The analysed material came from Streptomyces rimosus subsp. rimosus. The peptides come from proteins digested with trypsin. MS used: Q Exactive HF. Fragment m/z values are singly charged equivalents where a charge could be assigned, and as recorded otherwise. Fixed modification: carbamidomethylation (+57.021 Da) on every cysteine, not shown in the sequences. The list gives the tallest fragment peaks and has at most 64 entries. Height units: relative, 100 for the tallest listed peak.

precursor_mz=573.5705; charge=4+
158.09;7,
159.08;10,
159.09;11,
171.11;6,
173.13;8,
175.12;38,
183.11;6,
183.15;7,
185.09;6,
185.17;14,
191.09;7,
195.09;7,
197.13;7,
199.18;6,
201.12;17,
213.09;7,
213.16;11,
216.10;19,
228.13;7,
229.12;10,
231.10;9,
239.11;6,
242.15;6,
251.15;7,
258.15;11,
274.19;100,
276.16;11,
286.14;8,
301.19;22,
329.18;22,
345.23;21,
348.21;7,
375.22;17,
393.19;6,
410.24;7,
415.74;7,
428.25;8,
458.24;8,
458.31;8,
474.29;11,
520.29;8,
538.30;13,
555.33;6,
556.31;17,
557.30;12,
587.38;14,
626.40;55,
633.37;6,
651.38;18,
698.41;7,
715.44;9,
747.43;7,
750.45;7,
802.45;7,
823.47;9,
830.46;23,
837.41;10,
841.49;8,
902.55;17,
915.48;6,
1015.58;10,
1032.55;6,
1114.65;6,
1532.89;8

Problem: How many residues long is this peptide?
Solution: Peptide length = 22 residues.

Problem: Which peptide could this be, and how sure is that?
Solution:
1. TGGIVTTEAPIHVSNVQLVVEK	0.99

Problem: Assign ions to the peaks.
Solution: b2 159.08, b3 216.10, int GGI 228.13, y2-H2O 258.15, y2 276.16, a4 301.19, b4 329.18, int PIH 348.21, y3 375.22, b5-H2O 410.24, b5 428.25, y4 474.29, y5 587.38, y6-NH3 698.41, y6 715.44, y9 1015.58, y10 1114.65, y14 1532.89

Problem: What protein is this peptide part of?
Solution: Large ribosomal subunit protein uL24 (rplX, A0ABY3Z3Q6), residues 56 to 77.

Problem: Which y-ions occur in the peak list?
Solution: y2, y3, y4, y5, y6, y9, y10 and y14.

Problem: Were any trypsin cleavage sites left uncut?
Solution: No.